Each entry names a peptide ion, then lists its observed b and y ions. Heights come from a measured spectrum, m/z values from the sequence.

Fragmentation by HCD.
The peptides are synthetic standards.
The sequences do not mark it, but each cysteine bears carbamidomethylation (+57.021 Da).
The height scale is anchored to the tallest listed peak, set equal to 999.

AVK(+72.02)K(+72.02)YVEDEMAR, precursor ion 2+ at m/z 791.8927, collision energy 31
#1 171.113 <133> <b2>
#2 175.119 <324> <y1>
#3 246.156 <44> <y2>
#4 371.229 <619> <b3>
#5 377.197 <122> <y3>
#6 506.239 <174> <y4>
#7 571.345 <152> <b4>
#8 603.798 <2> <b9^2>
#9 606.782 <4> <y9^2>
#10 621.266 <125> <y5>
#11 706.840 <232> <y10^2>
#12 734.408 <38> <b5>
#13 750.309 <362> <y6>
#14 756.374 <48> <y11^2>
#15 833.477 <3> <b6>
#16 849.377 <432> <y7>
#17 962.519 <9> <b7>
#18 1012.440 <999> <y8>
#19 1212.557 <594> <y9>
#20 1408.667 <3> <b11>
#21 1412.673 <102> <y10>

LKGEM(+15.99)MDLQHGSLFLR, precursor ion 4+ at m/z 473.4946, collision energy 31
#1 175.119 <999> <y1>
#2 218.139 <77> <y3^2>
#3 242.186 <141> <b2>
#4 277.161 <18> <y7^3>
#5 288.147 <220> <b5^2>
#6 288.203 <293> <y2>
#7 299.208 <9> <b3>
#8 395.884 <28> <y10^3>
#9 415.238 <526> <y7^2>
#10 435.271 <280> <y3>
#11 439.564 <13> <y11^3>
#12 479.267 <104> <y8^2>
#13 535.809 <195> <y9^2>
#14 548.355 <115> <y4>
#15 593.296 <847> <y15^3>
#16 635.388 <161> <y5>
#17 658.843 <161> <y11^2>
#18 672.308 <48> <b12^2>
#19 692.409 <620> <y6>
#20 706.326 <23> <b6>
#21 732.360 <305> <y12^2>
#22 802.384 <10> <b14^2>
#23 821.353 <86> <b7>
#24 825.392 <67> <y14^2>
#25 829.468 <358> <y7>
#26 934.437 <17> <b8>
#27 957.526 <19> <y8>
#28 1062.496 <5> <b9>
#29 1070.611 <19> <y9>
#30 1185.637 <3> <y10>

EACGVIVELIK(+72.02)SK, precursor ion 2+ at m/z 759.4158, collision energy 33
#1 147.113 <165> <y1>
#2 201.087 <94> <b2>
#3 234.145 <176> <y2>
#4 418.139 <137> <b4>
#5 434.261 <680> <y3>
#6 547.345 <312> <y4>
#7 660.429 <270> <y5>
#8 789.472 <478> <y6>
#9 888.540 <750> <y7>
#10 1001.624 <999> <y8>
#11 1084.571 <93> <b10>
#12 1100.693 <93> <y9>
#13 1157.714 <276> <y10>

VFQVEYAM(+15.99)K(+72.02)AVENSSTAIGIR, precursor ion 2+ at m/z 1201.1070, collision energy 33
#1 175.119 <495> <y1>
#2 247.144 <144> <b2>
#3 288.203 <101> <y2>
#4 345.224 <551> <y3>
#5 375.203 <599> <b3>
#6 458.309 <185> <y4>
#7 474.271 <228> <b4>
#8 529.346 <180> <y5>
#9 717.425 <105> <y7>
#10 804.457 <216> <y8>
#11 837.414 <104> <b7>
#12 918.500 <374> <y9>
#13 1047.543 <541> <y10>
#14 1146.611 <634> <y11>
#15 1184.566 <130> <b9>
#16 1217.648 <999> <y12>
#17 1417.765 <449> <y13>
#18 1564.800 <150> <y14>

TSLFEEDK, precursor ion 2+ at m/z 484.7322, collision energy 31
#1 147.113 <469> <y1>
#2 189.087 <611> <b2>
#3 262.140 <454> <y2>
#4 302.171 <56> <b3>
#5 334.150 <33> <y5^2>
#6 390.692 <69> <y6^2>
#7 391.182 <214> <y3>
#8 520.225 <389> <y4>
#9 667.293 <999> <y5>
#10 780.377 <811> <y6>
#11 822.352 <31> <b7>
#12 867.409 <324> <y7>

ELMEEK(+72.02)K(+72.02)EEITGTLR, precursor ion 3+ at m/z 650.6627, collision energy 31
#1 175.119 <188> <y1>
#2 243.134 <290> <b2>
#3 274.164 <40> <y5^2>
#4 288.203 <81> <y2>
#5 330.706 <26> <y6^2>
#6 374.174 <48> <b3>
#7 389.251 <95> <y3>
#8 446.272 <529> <y4>
#9 503.217 <40> <b4>
#10 516.750 <20> <b7^2>
#11 547.320 <999> <y5>
#12 559.806 <11> <y9^2>
#13 581.271 <23> <b8^2>
#14 632.260 <62> <b5>
#15 645.792 <2> <b9^2>
#16 659.864 <58> <y10^2>
#17 660.404 <425> <y6>
#18 702.334 <27> <b10^2>
#19 724.386 <10> <y11^2>
#20 789.446 <309> <y7>
#21 832.376 <82> <b6>
#22 854.427 <8> <y13^2>
#23 888.435 <5> <b14^2>
#24 918.489 <292> <y8>
#25 1032.492 <66> <b7>
#26 1118.605 <61> <y9>
#27 1161.534 <36> <b8>
#28 1290.577 <16> <b9>
#29 1403.661 <8> <b10>
#30 1447.764 <2> <y11>

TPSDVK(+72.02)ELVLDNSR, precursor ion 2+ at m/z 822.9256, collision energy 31
#1 175.119 <123> <y1>
#2 199.108 <176> <b2>
#3 262.151 <999> <y2>
#4 286.140 <80> <b3>
#5 376.194 <6> <y3>
#6 401.167 <210> <b4>
#7 491.221 <3> <y4>
#8 500.235 <138> <b5>
#9 573.312 <4> <y9^2>
#10 604.305 <2> <y5>
#11 700.351 <92> <b6>
#12 829.394 <74> <b7>
#13 942.478 <47> <b8>
#14 945.500 <4> <y8>
#15 1041.546 <40> <b9>
#16 1154.630 <13> <b10>
#17 1244.684 <2> <y10>
#18 1383.700 <1> <b12>

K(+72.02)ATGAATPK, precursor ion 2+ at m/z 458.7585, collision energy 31
#1 147.113 <138> <y1>
#2 244.166 <999> <y2>
#3 272.160 <253> <b2>
#4 286.656 <21> <b6^2>
#5 337.179 <1> <b7^2>
#6 345.213 <52> <y3>
#7 373.208 <98> <b3>
#8 416.250 <34> <y4>
#9 430.230 <40> <b4>
#10 487.287 <24> <y5>
#11 501.267 <50> <b5>
#12 544.309 <171> <y6>
#13 572.304 <52> <b6>
#14 645.357 <562> <y7>
#15 673.352 <15> <b7>
#16 716.394 <283> <y8>

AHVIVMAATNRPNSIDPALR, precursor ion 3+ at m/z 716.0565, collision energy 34
#1 175.119 <189> <y1>
#2 209.103 <672> <b2>
#3 288.203 <58> <y2>
#4 308.172 <457> <b3>
#5 421.256 <94> <b4>
#6 456.293 <999> <y4>
#7 520.324 <40> <b5>
#8 571.320 <9> <y5>
#9 651.365 <9> <b6>
#10 677.365 <20> <y12^2>
#11 712.884 <38> <y13^2>
#12 722.402 <9> <b7>
#13 748.402 <84> <y14^2>
#14 813.923 <127> <y15^2>
#15 863.457 <206> <y16^2>
#16 919.999 <363> <y17^2>
#17 969.533 <257> <y18^2>
#18 982.532 <44> <y9>